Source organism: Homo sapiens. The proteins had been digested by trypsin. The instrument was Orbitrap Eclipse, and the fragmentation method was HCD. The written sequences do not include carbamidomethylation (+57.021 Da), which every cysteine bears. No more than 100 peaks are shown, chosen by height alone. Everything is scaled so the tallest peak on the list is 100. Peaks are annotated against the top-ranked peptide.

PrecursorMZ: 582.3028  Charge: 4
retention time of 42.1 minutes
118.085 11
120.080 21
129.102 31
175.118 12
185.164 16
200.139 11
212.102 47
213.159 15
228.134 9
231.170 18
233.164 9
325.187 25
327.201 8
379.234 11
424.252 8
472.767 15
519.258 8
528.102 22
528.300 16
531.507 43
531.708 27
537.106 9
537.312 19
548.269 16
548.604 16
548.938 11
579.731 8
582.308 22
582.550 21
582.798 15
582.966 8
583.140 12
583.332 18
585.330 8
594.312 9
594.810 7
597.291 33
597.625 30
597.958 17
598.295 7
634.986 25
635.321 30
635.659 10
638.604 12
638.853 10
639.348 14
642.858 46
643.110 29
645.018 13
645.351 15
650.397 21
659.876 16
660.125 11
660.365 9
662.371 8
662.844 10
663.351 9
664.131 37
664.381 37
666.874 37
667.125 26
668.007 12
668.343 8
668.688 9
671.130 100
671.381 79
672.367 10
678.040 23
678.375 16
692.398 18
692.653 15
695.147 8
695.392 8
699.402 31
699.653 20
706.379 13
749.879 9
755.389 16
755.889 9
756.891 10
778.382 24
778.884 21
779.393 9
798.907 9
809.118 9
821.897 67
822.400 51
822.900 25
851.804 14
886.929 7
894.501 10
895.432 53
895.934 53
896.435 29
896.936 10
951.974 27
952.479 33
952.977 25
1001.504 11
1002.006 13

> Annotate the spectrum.
175.118: y1, 472.767: y8²⁺, 594.312: y10²⁺, 662.844: y11²⁺, 749.879: y13²⁺, 778.382: y14²⁺, 519.258: y14³⁺, 821.897: y15²⁺, 548.269: y15³⁺, 895.432: y16²⁺, 597.291: y16³⁺, 951.974: y17²⁺, 634.986: y17³⁺, 1001.504: y18²⁺, 668.007: y18³⁺, 212.102: b2, 325.187: b3, 424.252: b4, 886.929: y16-NH3²⁺, 327.201: internal-NIV, 120.080: F immonium, 548.604: y15³⁺ M+1, 548.938: y15³⁺ M+2, 594.810: y10²⁺ M+1, 597.625: y16³⁺ M+1, 597.958: y16³⁺ M+2, 598.295: y16³⁺ M+3, 635.321: y17³⁺ M+1, 635.659: y17³⁺ M+2, 663.351: y11²⁺ M+1, 668.343: y18³⁺ M+1, 778.884: y14²⁺ M+1, 822.400: y15²⁺ M+1, 822.900: y15²⁺ M+2, 895.934: y16²⁺ M+1, 896.435: y16²⁺ M+2, 896.936: y16²⁺ M+3, 952.479: y17²⁺ M+1, 952.977: y17²⁺ M+2, 1002.006: y18²⁺ M+1

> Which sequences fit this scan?
PNIVLFSGSSHQDLSQRVADR
Match confidence: secure

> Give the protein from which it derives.
Ribose-phosphate pyrophosphokinase 2 (PRPS2, P11908), residues 2 to 22.

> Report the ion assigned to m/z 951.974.
The ion y17²⁺ gives the peak at m/z 951.974; it corresponds to the last 17 residues (LFSGSSHQDLSQRVADR), charge 2+.

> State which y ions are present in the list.
y1, y8, y10, y11, y13, y14, y15, y16, y17 and y18.

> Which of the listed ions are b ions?
b2, b3 and b4.